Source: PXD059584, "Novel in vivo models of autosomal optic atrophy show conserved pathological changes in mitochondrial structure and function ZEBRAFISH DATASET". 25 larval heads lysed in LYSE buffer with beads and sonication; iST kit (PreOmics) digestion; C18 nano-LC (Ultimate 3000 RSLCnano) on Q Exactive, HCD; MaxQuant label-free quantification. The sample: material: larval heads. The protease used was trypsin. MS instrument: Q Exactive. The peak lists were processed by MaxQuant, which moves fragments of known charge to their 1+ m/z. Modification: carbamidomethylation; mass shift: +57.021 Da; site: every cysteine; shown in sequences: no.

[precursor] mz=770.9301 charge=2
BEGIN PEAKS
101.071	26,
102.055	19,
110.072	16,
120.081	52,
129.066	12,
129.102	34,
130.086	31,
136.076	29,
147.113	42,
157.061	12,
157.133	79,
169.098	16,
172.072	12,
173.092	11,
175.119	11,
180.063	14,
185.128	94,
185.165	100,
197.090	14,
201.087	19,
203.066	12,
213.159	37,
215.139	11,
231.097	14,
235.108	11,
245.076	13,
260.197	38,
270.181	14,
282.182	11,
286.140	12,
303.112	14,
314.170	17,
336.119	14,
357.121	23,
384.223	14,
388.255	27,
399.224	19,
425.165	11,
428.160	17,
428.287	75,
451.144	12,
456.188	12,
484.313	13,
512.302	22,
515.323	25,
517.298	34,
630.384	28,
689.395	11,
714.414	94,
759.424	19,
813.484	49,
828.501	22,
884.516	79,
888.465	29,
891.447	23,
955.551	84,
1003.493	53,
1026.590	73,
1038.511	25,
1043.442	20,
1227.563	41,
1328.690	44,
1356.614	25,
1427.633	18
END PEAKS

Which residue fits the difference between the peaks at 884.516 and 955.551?
The residue mass of alanine (A) is 71.037, which matches the gap of 71.035.

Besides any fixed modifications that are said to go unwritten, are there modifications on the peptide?
None to report.

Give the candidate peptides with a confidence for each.
VIGNMAAAVGAASPALK [0.99]

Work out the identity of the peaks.
101.071: GA-CO internal
129.066: GA internal
129.102: y1-H2O
130.086: y1-NH3
147.113: y1
157.133: AL-CO internal
169.098: PA internal
172.072: GN internal
185.128: AL internal
185.165: a2
213.159: b2
260.197: y2
270.181: b3
282.182: PAL internal
303.112: GNM internal
384.223: b4
428.287: y4
515.323: y5
714.414: y8
813.484: y9
884.516: y10
955.551: y11
1026.590: y12
1328.690: y15

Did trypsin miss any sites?
No missed cleavages.

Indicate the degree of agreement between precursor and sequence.
Theoretical m/z = 770.9294, thus error = +0.9 ppm.